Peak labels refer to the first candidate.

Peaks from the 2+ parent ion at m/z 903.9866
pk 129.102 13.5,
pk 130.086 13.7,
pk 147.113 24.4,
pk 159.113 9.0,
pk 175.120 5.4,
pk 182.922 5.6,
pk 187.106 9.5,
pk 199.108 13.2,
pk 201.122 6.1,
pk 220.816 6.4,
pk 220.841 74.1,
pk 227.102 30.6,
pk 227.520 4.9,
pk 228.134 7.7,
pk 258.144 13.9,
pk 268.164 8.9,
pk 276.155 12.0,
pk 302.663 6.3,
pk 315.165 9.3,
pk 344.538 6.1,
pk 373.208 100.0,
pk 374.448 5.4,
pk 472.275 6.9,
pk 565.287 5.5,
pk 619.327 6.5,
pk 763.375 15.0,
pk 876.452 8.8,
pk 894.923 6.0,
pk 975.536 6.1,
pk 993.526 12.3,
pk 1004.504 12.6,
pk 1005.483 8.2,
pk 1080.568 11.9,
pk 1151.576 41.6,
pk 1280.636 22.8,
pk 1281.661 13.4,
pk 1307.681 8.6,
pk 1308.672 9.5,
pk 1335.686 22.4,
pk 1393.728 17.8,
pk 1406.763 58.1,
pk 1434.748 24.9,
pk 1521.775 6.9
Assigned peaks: nothing assigned
What it could be: unknown

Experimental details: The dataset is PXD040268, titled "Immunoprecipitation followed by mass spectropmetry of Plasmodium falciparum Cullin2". Organism of origin: Plasmodium falciparum 3D7. Experimental condition: material: asexual blood-stage parasites (saponin-isolated); extract: anti-HA immunoprecipitate. Proteolysis: trypsin. The instrument was Q Exactive HF, and the fragmentation method was HCD.